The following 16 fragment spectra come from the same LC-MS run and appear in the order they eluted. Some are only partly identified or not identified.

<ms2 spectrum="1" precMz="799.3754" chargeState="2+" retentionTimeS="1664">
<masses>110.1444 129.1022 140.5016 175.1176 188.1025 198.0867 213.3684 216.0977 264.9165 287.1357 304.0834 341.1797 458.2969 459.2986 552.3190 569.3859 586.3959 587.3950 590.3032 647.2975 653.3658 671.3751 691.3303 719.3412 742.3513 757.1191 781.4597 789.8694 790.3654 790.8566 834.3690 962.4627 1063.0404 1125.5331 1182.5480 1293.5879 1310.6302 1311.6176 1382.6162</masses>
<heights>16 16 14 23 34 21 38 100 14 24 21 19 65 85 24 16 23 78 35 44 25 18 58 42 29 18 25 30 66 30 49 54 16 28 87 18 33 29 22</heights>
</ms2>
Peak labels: 175.1176 y1 | 188.1025 a2 | 198.0867 b2-H2O | 216.0977 b2 | 287.1357 b3 | 590.3032 y5 | 647.2975 y11-NH3²⁺ | 691.3303 y12²⁺ | 719.3412 y6 | 789.8694 precursor-H2O²⁺ | 790.3654 precursor-NH3²⁺ | 834.3690 y7 | 962.4627 y8 | 1125.5331 y9 | 1182.5480 y10 | 1293.5879 y11-NH3 | 1310.6302 y11
First choice: NTAQGYKDESAWAR picked at isotope +1, probability 0.99
Modifications: none | Bond coverage: 9 of 13

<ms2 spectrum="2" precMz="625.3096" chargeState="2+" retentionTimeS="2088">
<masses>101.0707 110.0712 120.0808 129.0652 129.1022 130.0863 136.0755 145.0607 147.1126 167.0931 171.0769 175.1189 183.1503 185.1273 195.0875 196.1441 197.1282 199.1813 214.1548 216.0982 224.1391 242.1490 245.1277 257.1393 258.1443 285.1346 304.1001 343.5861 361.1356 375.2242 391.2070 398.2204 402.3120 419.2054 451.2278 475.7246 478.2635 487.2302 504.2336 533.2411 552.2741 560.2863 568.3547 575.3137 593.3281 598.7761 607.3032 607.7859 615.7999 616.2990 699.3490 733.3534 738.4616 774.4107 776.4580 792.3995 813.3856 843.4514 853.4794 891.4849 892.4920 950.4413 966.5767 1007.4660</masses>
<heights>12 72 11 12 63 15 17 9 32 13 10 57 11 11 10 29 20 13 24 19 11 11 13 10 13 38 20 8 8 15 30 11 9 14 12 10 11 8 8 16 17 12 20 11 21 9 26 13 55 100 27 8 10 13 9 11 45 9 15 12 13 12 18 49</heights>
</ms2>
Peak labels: 101.0707 a1 | 110.0712 Imm-H | 120.0808 Imm-F | 167.0931 int(GH-CO) | 175.1189 y1 | 195.0875 int(GH) | 214.1548 a2 | 224.1391 b2-H2O | 242.1490 b2 | 419.2054 b4-NH3 | 451.2278 y3 | 475.7246 y7²⁺ | 504.2336 y8²⁺ | 533.2411 b5-NH3 | 552.2741 y4 | 615.7999 precursor-H2O²⁺ | 616.2990 precursor-NH3²⁺ | 699.3490 y5 | 813.3856 y6 | 950.4413 y7 | 1007.4660 y8
First choice: QLGHNFTFER picked at isotope +1, probability 0.99
Modifications: none | Bond coverage: 7 of 9

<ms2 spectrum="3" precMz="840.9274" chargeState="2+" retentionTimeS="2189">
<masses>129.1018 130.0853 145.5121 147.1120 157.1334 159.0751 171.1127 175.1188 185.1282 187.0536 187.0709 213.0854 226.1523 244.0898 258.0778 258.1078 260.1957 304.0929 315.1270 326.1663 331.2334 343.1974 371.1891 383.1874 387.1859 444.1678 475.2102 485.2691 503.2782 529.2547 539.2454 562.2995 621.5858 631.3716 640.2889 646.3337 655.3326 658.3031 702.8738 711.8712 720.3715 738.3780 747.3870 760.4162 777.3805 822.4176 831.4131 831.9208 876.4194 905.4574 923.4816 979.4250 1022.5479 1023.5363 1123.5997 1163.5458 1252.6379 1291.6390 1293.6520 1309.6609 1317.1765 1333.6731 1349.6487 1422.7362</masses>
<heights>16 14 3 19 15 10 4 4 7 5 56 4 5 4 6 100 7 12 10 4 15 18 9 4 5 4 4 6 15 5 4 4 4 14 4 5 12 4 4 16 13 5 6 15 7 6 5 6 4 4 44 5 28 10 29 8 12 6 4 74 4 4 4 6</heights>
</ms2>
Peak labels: 129.1018 y1-H2O | 130.0853 y1-NH3 | 147.1120 y1 | 157.1334 int(AI-CO) | 159.0751 a2 | 171.1127 int(IG) | 185.1282 int(AI) | 187.0709 b2 | 244.0898 int(GDA) | 258.1078 b3 | 260.1957 y2 | 331.2334 y3 | 343.1974 a4 | 371.1891 b4 | 387.1859 int(GETV) | 485.2691 y5-H2O | 503.2782 y5 | 539.2454 b6-H2O | 562.2995 y10²⁺ | 631.3716 y6 | 640.2889 b7-H2O | 646.3337 y12-H2O²⁺ | 655.3326 y12²⁺ | 658.3031 b7 | 702.8738 y13-H2O²⁺ | 711.8712 y13²⁺ | 738.3780 y14-H2O²⁺ | 747.3870 y14²⁺ | 760.4162 y7 | 831.4131 precursor-H2O²⁺ | 831.9208 precursor-NH3²⁺ | 905.4574 y8-H2O | 923.4816 y8 | 1022.5479 y9 | 1123.5997 y10 | 1252.6379 y11 | 1291.6390 y12-H2O | 1309.6609 y12 | 1422.7362 y13
First choice: GEAIGETVYEKGDAIK picked at isotope +1, probability 0.99
Modifications: none | Bond coverage: 13 of 15

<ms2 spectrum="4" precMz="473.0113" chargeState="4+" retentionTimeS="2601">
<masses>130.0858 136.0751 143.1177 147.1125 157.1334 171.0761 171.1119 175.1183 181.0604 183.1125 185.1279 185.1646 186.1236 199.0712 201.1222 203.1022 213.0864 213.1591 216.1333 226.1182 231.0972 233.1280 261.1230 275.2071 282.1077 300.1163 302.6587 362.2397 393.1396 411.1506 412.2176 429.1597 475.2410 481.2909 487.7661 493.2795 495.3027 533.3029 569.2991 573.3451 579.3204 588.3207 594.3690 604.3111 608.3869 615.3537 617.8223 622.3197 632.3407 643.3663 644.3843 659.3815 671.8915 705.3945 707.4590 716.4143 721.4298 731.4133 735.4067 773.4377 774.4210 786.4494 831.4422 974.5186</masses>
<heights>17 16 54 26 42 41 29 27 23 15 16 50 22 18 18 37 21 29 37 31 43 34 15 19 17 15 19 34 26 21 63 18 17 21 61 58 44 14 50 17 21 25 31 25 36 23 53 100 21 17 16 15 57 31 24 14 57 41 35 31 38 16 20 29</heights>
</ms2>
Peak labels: 130.0858 y1-NH3 | 147.1125 y1 | 199.0712 b2-H2O | 275.2071 y2 | 300.1163 b3-H2O | 302.6587 y5-H2O²⁺ | 362.2397 y3 | 429.1597 b4-H2O | 481.2909 y12³⁺ | 493.2795 y4 | 495.3027 int(LRPQ) | 604.3111 y5-H2O | 615.3537 y10²⁺ | 622.3197 y5 | 671.8915 y11²⁺ | 721.4298 y12²⁺ | 735.4067 y6
First choice: ESTEVLRPQLLEMSKK picked at isotope +1, probability 0.99
Modifications: none | Bond coverage: 9 of 15

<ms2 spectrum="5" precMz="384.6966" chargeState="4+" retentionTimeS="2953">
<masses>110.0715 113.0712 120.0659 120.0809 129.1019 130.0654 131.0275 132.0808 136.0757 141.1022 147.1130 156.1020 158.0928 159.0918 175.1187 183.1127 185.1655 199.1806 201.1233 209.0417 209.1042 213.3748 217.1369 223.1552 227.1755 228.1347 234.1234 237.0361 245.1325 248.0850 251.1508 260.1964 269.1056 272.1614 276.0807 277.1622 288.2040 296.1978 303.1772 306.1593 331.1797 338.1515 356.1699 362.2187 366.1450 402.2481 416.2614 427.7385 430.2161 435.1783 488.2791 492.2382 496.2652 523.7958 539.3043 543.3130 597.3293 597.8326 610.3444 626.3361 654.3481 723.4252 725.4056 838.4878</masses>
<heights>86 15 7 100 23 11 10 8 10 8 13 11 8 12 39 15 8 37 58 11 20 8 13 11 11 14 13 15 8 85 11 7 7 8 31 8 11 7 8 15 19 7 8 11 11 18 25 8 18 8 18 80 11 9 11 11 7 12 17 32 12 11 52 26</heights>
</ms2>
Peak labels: 110.0715 Imm-H | 158.0928 y1-NH3 | 159.0918 Imm-W | 175.1187 y1 | 201.1233 a2 | 277.1622 y4²⁺ | 303.1772 y2 | 331.1797 y8³⁺ | 362.2187 y6²⁺ | 416.2614 y3 | 427.7385 y7²⁺ | 496.2652 y8²⁺ | 610.3444 y5 | 723.4252 y6
First choice: DIEWHMIGHLQR picked at isotope +1, probability 0.99
Modifications: none | Bond coverage: 8 of 11

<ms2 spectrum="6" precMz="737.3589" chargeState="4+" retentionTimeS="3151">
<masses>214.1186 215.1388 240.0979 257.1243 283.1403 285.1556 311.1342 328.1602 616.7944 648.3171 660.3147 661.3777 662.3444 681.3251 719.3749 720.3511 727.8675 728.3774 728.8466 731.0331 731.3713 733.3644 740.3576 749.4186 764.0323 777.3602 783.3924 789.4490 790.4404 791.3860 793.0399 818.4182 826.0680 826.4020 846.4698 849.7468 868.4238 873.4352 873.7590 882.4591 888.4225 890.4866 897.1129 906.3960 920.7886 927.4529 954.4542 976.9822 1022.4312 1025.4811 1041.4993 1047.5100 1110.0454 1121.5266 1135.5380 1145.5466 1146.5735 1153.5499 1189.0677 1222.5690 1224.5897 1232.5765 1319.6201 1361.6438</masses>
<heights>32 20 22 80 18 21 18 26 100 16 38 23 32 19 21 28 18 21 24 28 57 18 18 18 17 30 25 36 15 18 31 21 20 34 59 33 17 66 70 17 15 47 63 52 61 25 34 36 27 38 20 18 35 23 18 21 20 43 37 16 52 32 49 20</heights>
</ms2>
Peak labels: 214.1186 int(AAA) | 240.0979 b3-NH3 | 257.1243 b3 | 285.1556 int(AAAA) | 311.1342 b4-NH3 | 328.1602 b4 | 662.3444 y5 | 681.3251 y11²⁺ | 720.3511 b16-NH3²⁺ | 740.3576 y19³⁺ | 764.0323 y20³⁺ | 791.3860 y6 | 793.0399 y21³⁺ | 826.0680 y22³⁺ | 826.4020 y22³⁺ isotope | 849.7468 y23³⁺ | 873.4352 y24³⁺ | 888.4225 b19-NH3²⁺ | 897.1129 y25³⁺ | 920.7886 y26³⁺ | 927.4529 y16²⁺ | 954.4542 y7 | 976.9822 y17²⁺ | 1025.4811 y8 | 1041.4993 y18²⁺ | 1110.0454 y19²⁺ | 1135.5380 y9-H2O | 1145.5466 y20²⁺ | 1153.5499 y9 | 1189.0677 y21²⁺ | 1224.5897 y10 | 1361.6438 y11
First choice: NAAAAAVSAHEVGHAVQHAQAYEWLGMR picked at isotope +1, probability 0.99
Modifications: none | Bond coverage: 18 of 27

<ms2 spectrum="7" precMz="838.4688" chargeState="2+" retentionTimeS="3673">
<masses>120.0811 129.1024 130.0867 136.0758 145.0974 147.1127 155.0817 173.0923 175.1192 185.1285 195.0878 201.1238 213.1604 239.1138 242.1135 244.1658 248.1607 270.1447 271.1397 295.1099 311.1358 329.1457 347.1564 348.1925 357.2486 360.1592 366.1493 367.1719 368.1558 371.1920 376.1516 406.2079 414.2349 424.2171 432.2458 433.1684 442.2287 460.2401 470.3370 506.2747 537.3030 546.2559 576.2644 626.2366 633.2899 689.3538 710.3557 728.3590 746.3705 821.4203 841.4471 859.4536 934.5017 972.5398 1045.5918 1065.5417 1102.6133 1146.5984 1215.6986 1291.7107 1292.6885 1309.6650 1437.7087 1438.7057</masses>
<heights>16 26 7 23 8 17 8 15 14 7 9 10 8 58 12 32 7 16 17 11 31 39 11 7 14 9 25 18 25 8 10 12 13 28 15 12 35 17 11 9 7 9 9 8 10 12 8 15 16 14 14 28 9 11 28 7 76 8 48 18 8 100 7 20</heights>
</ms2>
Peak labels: 129.1024 y1-H2O | 130.0867 y1-NH3 | 136.0758 Imm-Y | 145.0974 a2 | 147.1127 y1 | 155.0817 b2-H2O | 173.0923 b2 | 242.1135 b3-H2O | 244.1658 y2 | 329.1457 b4-H2O | 347.1564 b4 | 357.2486 y3 | 376.1516 int(PYD) | 432.2458 a5 | 433.1684 int(GPYD) | 442.2287 b5-H2O | 460.2401 b5 | 470.3370 y4 | 576.2644 int(PYDTV) | 689.3538 int(PYDTVI) | 1045.5918 y9 | 1102.6133 y10 | 1215.6986 y11
First choice: ATSSIIGPYDTVILPK picked at isotope +1, probability 0.99
Modifications: none | Bond coverage: 9 of 15

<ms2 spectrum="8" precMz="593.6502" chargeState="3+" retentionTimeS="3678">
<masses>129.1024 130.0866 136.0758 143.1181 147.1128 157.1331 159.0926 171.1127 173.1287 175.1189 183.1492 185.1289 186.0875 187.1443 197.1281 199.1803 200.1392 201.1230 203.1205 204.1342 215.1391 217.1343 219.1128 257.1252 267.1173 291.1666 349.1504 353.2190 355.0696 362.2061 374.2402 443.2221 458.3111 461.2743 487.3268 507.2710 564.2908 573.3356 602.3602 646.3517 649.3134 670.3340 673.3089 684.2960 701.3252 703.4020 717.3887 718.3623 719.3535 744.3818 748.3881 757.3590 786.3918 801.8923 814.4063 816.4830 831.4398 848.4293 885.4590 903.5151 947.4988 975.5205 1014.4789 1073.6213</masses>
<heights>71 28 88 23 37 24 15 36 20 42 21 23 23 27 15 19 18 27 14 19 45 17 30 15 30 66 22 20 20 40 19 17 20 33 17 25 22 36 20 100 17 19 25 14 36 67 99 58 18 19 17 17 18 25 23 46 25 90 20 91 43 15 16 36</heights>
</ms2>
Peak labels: 129.1024 y1-H2O | 130.0866 y1-NH3 | 136.0758 Imm-Y | 143.1181 int(VA-CO) | 147.1128 y1 | 157.1331 a2 | 171.1127 int(VA) | 185.1289 b2 | 186.0875 int(AN) | 204.1342 y2 | 257.1252 int(ANA) | 291.1666 y3 | 349.1504 int(NAY) | 362.2061 y4 | 461.2743 y5 | 646.3517 y7 | 701.3252 b7-NH3 | 717.3887 y8 | 814.4063 b8-NH3 | 831.4398 b8 | 848.4293 y9 | 947.4988 y10
First choice: IANAYNALVMAGQVASGK picked at isotope +1, probability 0.99
Modifications: none | Bond coverage: 10 of 17

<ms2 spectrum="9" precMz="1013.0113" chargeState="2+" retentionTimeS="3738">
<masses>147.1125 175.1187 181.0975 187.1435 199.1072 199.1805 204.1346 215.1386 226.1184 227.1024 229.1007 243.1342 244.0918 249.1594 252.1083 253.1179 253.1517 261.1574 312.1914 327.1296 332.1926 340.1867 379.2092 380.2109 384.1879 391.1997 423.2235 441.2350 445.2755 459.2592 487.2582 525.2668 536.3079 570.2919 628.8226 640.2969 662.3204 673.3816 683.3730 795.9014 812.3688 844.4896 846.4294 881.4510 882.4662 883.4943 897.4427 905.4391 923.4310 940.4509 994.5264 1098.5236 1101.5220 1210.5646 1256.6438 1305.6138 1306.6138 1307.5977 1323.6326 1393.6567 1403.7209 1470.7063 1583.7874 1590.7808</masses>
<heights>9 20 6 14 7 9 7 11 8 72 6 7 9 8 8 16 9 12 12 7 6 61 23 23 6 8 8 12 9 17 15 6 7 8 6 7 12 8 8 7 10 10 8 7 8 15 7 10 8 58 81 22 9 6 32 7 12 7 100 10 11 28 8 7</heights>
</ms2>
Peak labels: 147.1125 y1 | 187.1435 a2 | 215.1386 b2 | 226.1184 int(APG) | 261.1574 y2 | 312.1914 b3 | 340.1867 int(LPE) | 384.1879 int(PQSA) | 423.2235 b4-H2O | 441.2350 b4 | 487.2582 int(PEIF) | 525.2668 y4 | 536.3079 b5-H2O | 662.3204 y12²⁺ | 683.3730 b6-H2O | 905.4391 y16²⁺ | 923.4310 y8-NH3 | 940.4509 y8 | 1098.5236 y10 | 1305.6138 y12-H2O | 1306.6138 y12-NH3 | 1323.6326 y12 | 1470.7063 y13 | 1583.7874 y14
First choice: TLPEIFPQSAPGNFTYNK picked at isotope +1, probability 0.99
Modifications: none | Bond coverage: 10 of 17

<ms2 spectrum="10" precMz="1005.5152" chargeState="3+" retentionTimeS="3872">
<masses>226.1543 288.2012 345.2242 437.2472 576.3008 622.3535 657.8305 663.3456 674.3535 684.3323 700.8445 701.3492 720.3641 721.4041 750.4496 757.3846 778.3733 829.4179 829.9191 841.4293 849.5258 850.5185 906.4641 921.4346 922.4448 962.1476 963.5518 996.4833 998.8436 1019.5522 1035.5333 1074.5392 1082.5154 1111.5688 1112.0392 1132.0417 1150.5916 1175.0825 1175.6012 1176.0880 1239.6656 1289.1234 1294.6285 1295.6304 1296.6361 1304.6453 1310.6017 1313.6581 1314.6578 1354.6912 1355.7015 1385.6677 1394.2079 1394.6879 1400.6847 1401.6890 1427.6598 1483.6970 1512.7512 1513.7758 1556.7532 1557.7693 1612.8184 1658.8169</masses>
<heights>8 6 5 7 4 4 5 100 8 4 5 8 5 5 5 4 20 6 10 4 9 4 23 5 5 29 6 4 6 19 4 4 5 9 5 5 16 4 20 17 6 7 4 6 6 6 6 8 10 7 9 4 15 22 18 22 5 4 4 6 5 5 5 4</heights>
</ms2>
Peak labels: 226.1543 b2 | 437.2472 y3 | 622.3535 int(PPISNI) | 663.3456 y5 | 700.8445 y11²⁺ | 701.3492 y11²⁺ isotope | 750.4496 b7 | 778.3733 y6 | 829.4179 y14²⁺ | 829.9191 y14²⁺ isotope | 841.4293 b16-NH3²⁺ | 849.5258 b8 | 906.4641 y7 | 963.5518 b9 | 998.8436 precursor-NH3³⁺ | 1019.5522 y8 | 1150.5916 y9 | 1175.0825 b21²⁺ | 1239.6656 b11 | 1295.6304 y10-H2O | 1296.6361 y10-NH3 | 1313.6581 y10 | 1314.6578 y10 isotope | 1354.6912 b12 | 1355.7015 b12 isotope | 1400.6847 y11 | 1401.6890 y11 isotope | 1512.7512 b14 | 1556.7532 y13 | 1557.7693 y13 isotope
First choice: KPPISNIVNFEDTGVSYMIKDPEVYR picked at isotope +3, probability 0.98
Modifications: none | Bond coverage: 16 of 25

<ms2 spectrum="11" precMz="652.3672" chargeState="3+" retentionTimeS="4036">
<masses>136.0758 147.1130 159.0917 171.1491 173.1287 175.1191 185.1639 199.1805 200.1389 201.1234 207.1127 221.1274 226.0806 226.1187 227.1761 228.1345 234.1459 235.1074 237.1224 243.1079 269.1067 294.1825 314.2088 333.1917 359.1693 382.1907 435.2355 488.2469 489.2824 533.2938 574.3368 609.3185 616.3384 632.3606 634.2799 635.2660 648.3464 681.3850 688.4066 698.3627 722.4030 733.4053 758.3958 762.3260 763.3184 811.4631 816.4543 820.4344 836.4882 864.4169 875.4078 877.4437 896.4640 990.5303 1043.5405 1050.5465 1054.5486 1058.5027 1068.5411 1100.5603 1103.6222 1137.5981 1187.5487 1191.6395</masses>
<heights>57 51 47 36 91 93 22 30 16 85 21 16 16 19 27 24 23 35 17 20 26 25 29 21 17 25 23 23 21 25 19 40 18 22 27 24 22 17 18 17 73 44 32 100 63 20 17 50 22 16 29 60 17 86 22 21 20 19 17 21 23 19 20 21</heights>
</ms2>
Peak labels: 136.0758 Imm-Y | 147.1130 y1 | 159.0917 Imm-W | 173.1287 a2 | 201.1234 b2 | 333.1917 y2 | 488.2469 int(PYVQ) | 489.2824 y4 | 688.4066 b6 | 733.4053 y6 | 816.4543 b7 | 820.4344 y7 | 990.5303 y9 | 1137.5981 y10
First choice: SIKPYVQFGISPFGVWK picked at isotope +2, probability 0.90
Modifications: none | Bond coverage: 9 of 16

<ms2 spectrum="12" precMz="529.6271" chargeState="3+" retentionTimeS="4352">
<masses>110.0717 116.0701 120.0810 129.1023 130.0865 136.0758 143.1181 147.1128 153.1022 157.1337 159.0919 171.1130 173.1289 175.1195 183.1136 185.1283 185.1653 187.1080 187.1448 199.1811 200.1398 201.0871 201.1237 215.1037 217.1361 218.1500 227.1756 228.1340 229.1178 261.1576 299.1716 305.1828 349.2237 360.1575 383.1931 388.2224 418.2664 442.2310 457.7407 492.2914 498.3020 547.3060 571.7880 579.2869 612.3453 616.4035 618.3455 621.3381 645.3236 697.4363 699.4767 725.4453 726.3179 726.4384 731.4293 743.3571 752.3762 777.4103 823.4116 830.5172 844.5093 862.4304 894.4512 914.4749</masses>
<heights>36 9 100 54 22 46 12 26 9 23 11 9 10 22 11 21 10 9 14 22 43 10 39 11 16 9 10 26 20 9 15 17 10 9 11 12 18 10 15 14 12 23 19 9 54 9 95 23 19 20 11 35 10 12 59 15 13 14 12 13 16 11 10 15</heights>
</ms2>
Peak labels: 129.1023 y1-H2O | 130.0865 y1-NH3 | 147.1128 y1 | 200.1398 a2 | 201.1237 y2-NH3 | 218.1500 y2 | 228.1340 b2 | 299.1716 b3 | 305.1828 y3 | 418.2664 y4 | 442.2310 b4 | 547.3060 y5 | 618.3455 y6 | 731.4293 y7 | 743.3571 b7 | 844.5093 y8
First choice: NLAE[+14.0157]TEALLAELSAK, probability 0.80 / NLAETE[+14.0157]ALLAELSAK, probability 0.10
The peaks do not settle the modification site.

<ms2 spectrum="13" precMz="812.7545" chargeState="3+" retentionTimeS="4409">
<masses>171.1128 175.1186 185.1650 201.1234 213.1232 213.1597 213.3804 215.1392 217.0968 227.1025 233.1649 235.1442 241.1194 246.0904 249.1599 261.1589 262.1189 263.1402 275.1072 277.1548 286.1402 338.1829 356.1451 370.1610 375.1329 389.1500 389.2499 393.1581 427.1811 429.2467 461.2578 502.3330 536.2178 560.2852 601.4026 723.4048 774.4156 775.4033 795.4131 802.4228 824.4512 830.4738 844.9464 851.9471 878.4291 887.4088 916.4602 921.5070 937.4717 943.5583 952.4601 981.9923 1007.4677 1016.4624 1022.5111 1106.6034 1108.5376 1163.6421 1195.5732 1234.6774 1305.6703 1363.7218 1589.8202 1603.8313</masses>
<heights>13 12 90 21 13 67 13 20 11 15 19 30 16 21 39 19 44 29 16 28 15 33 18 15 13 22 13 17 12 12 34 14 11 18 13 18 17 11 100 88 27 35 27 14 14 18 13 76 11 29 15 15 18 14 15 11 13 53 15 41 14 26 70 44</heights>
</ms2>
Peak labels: 185.1650 a2 | 213.1597 b2 | 356.1451 int(PEE) | 389.1500 int(NME[+14.0157]) | 389.2499 y3 | 393.1581 int(FNM) | 427.1811 int(PEEA) | 502.3330 y4 | 536.2178 int(FNME[+14.0157]) | 601.4026 y5 | 795.4131 y14²⁺ | 830.4738 y7 | 844.9464 y15²⁺ | 943.5583 y8 | 981.9923 y17²⁺ | 1163.6421 y10 | 1234.6774 y11 | 1363.7218 y12 | 1589.8202 y14
First choice: VLFNME[+14.0157]VPEEAGYINDVLNKK, probability 0.65 / VLFNMEVPE[+14.0157]EAGYINDVLNKK, probability 0.25
The peaks do not settle the modification site.

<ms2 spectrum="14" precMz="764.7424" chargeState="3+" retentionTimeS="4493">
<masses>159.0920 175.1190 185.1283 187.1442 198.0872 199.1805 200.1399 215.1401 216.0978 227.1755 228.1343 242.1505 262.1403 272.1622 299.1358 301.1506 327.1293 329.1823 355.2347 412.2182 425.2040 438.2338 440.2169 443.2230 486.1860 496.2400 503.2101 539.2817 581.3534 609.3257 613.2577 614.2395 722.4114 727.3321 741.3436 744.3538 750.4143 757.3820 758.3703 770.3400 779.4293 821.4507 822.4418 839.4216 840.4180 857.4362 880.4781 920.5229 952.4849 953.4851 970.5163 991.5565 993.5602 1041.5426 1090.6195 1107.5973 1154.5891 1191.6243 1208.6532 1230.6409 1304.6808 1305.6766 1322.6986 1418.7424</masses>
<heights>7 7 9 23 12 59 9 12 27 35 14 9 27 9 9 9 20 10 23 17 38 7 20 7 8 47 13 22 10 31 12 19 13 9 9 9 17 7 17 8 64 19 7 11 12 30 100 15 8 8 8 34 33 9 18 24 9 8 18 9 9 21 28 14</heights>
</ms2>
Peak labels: 185.1283 int(LA) | 187.1442 int(LT-CO) | 198.0872 int(QS-H2O) | 199.1805 a2 | 200.1399 int(LN-CO) | 215.1401 int(LT) | 216.0978 int(QS) | 227.1755 b2 | 228.1343 int(LN) | 242.1505 int(LQ) | 262.1403 y2 | 272.1622 int(LTG) | 329.1823 int(LQS) | 355.2347 b3 | 425.2040 y3 | 443.2230 int(LNTN) | 496.2400 y4 | 609.3257 y5 | 722.4114 y6 | 741.3436 b7-NH3 | 758.3703 b7 | 779.4293 y7 | 839.4216 b8-H2O | 840.4180 b8-NH3 | 857.4362 b8 | 880.4781 y8 | 970.5163 b9 | 993.5602 y9 | 1107.5973 y10 | 1191.6243 y11-NH3 | 1208.6532 y11 | 1304.6808 y12-H2O | 1305.6766 y12-NH3 | 1322.6986 y12 | 1418.7424 y13-NH3
First choice: LLQSSN[+0.9840]NVLNTNLTGLLAYDK, probability 0.50 / LLQSSNN[+0.9840]VLNTNLTGLLAYDK, probability 0.45
The peaks do not settle the modification site.

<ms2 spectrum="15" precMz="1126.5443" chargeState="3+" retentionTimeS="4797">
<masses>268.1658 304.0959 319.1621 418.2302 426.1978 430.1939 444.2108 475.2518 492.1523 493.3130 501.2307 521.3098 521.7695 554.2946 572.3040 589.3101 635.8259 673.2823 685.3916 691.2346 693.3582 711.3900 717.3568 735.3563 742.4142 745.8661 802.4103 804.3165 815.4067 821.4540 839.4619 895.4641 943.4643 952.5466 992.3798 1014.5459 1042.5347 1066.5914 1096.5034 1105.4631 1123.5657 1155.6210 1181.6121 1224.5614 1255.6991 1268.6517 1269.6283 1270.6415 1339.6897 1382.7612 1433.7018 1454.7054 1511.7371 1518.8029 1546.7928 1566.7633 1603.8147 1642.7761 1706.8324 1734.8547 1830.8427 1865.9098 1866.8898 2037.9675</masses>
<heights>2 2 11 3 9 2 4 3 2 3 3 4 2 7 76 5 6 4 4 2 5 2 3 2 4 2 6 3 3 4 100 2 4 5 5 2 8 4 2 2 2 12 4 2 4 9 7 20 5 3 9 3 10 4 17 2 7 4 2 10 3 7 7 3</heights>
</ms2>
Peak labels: 268.1658 int(IPG) | 304.0959 int(MGD) | 319.1621 y3 | 418.2302 y4 | 426.1978 int(PGVGD) | 430.1939 int(SDNI) | 475.2518 y5 | 521.3098 int(PGLPGV) | 521.7695 b9²⁺ | 554.2946 y6-H2O | 572.3040 y6 | 589.3101 b5 | 635.8259 b11²⁺ | 685.3916 y7 | 717.3568 b12²⁺ | 742.4142 y8 | 802.4103 b14²⁺ | 815.4067 b7 | 821.4540 y9-H2O | 839.4619 y9 | 943.4643 b8 | 952.5466 y10 | 1042.5347 b9 | 1066.5914 y11 | 1155.6210 b10 | 1181.6121 y12 | 1268.6517 y13 | 1270.6415 b11 | 1339.6897 y14 | 1433.7018 b12 | 1454.7054 y15 | 1511.7371 y16 | 1518.8029 a13 | 1546.7928 b13 | 1603.8147 b14 | 1642.7761 y17 | 1734.8547 b15 | 1830.8427 y19 | 1865.9098 b16
First choice: FGVERPEQVIDYLGMMGDASDNIPGLPGVGDK picked at isotope +1, probability 0.99
Modifications: none | Bond coverage: 24 of 31

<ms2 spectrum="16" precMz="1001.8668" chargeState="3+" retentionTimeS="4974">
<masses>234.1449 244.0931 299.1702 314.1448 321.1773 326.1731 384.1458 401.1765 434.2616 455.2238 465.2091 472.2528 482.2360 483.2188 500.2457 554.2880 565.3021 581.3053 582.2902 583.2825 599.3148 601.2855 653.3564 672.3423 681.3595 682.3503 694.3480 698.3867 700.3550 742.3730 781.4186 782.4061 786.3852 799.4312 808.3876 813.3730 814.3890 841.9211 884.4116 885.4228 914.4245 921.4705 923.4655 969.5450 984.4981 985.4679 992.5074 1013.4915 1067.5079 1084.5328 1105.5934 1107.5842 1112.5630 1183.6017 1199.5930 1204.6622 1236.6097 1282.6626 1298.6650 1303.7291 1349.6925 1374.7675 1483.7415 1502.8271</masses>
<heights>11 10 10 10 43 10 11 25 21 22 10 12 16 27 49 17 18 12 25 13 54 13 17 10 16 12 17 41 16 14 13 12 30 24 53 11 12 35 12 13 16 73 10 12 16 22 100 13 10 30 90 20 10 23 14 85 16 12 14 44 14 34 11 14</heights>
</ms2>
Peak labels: 234.1449 y2 | 244.0931 int(NE) | 299.1702 int(AIN) | 314.1448 int(NAQ) | 321.1773 y3 | 401.1765 b5 | 434.2616 y4 | 472.2528 a6 | 482.2360 b6-H2O | 483.2188 b6-NH3 | 500.2457 b6 | 565.3021 y5 | 581.3053 b7-H2O | 582.2902 b7-NH3 | 599.3148 b7 | 681.3595 b8-NH3 | 694.3480 y6 | 698.3867 b8 | 781.4186 b9-H2O | 782.4061 b9-NH3 | 799.4312 b9 | 808.3876 y7 | 921.4705 y8 | 969.5450 b11 | 992.5074 y9 | 1105.5934 y10 | 1199.5930 b13 | 1204.6622 y11 | 1298.6650 b14 | 1303.7291 y12 | 1483.7415 b16
First choice: AGSNAVVVTGLDDVNAQSVVLAINEMLSSK picked at isotope +2, probability 0.90
Modifications: none | Bond coverage: 20 of 29

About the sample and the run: The specimen is from Maribacter sp. MAR_2009_72. Experimental condition: strain: MAR_2009_72 (DSM 29384); material: cells; medium: HaHa_100V with 0.3 g/L casamino acids; treatment: galactose; dose: 2 g/L; time: harvest at OD600 0.25. The peptides result from digestion with trypsin. These are HCD spectra acquired on Q Exactive HF.